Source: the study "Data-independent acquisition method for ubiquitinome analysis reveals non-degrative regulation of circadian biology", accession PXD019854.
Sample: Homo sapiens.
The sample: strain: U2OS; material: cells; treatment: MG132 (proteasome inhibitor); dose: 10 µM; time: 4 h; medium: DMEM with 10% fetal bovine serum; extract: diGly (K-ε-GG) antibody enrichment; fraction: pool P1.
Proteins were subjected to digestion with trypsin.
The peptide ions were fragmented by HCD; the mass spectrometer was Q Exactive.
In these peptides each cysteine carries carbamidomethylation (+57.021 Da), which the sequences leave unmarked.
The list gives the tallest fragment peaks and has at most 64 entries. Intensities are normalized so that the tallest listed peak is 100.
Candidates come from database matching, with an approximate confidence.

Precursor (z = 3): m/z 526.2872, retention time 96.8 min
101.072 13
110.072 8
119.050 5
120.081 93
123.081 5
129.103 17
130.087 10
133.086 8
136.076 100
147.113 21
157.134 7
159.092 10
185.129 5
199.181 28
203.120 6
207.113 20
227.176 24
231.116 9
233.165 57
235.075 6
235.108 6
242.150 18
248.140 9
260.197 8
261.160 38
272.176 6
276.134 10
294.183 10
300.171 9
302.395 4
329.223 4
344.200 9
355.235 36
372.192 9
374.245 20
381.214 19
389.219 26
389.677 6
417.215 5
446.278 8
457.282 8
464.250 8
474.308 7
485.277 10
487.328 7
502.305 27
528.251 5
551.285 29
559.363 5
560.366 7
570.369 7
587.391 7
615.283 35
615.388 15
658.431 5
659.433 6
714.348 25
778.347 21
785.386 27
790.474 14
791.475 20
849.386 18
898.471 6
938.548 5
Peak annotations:
* 147.11 = y1
* 294.18 = y2
* 381.21 = y3
* 528.25 = y4
* 615.28 = y5
* 778.35 = y6
* 389.68 = y6^2+
* 849.39 = y7
* 227.18 = b2
* 355.24 = b3
* 502.31 = b4
* 615.39 = b5
* 129.10 = y1-H2O
* 130.09 = y1-NH3
* 464.25 = y4-CH4SO
* 551.29 = y5-CH4SO
* 714.35 = y6-CH4SO
* 785.39 = y7-CH4SO
* 898.47 = y8-CH4SO
* 485.28 = b4-NH3
* 199.18 = a2
* 474.31 = a4
* 587.39 = a5
* 157.13 = int LA-CO
* 185.13 = int LA
* 207.11 = int AY-CO
* 233.17 = int FL-CO
* 235.08 = int SM[Oxidation]
* 235.11 = int AY
* 242.15 = int LQ
* 248.14 = int QF-CO
* 261.16 = int FL
* 276.13 = int QF
* 374.25 = int FLL
* 389.22 = int LQF
* 101.07 = Imm-Q
* 120.08 = Imm-F
* 136.08 = Imm-Y
Suggested sequence: ILQFLLAYSM[Oxidation]SFK 99%
Modified residues: oxidation on M10; Precursor error: +1.7 ppm; Explained intensity: 81%; Order taken from the database: none